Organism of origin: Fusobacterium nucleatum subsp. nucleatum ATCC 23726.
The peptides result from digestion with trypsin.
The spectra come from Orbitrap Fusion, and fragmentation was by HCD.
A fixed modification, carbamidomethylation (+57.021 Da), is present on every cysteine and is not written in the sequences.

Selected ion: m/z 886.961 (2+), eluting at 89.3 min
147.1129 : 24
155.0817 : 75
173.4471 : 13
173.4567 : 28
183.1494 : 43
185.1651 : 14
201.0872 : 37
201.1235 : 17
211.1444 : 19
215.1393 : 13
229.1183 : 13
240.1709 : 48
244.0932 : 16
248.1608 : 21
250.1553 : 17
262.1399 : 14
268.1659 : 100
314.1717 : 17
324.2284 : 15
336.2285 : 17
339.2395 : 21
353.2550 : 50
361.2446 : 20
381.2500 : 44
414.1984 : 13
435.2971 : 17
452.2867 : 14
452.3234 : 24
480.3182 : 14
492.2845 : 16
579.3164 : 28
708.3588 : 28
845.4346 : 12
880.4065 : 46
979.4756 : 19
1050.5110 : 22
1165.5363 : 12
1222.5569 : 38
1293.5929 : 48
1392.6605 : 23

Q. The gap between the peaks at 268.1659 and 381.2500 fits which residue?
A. A difference of 113.0841 is observed; it matches leucine or isoleucine (L/I), residue mass 113.0841.

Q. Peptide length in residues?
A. 18 residues.

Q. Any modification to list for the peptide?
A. None to report.

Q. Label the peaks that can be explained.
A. 147.11 = y1 +K | 248.16 = y2 +T | 361.24 = y3 +L | 492.28 = y4 +M | 579.32 = y5 +S | 708.36 = y6 +E | 880.41 = y8 +GD | 979.48 = y9 +V | 1050.51 = y10 +A | 1165.54 = y11 +D | 1222.56 = y12 +G | 1293.59 = y13 +A | 1392.66 = y14 +V | 155.08 = b2 +GP | 268.17 = b3 +I | 381.25 = b4 +L | 480.32 = b5 +V | 250.16 = b3-18 | 240.17 = a3 | 353.26 = a4 | 452.32 = a5 | 183.15 = internal-PI-28 | 211.14 = internal-PI | 215.14 = internal-LT | 244.09 = internal-AGD | 324.23 = internal-PIL

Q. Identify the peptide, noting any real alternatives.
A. GPILVAGDAVGDESMLTK
Estimated probability: 99%

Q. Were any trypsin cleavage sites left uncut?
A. None.

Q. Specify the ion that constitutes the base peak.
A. You are looking at b3 at m/z 268.1659, which corresponds to the first 3 residues (GPI), charge 1+.

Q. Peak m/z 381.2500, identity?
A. The peak at m/z 381.2500 belongs to b4, i.e. the first 4 residues (GPIL), charge 1+.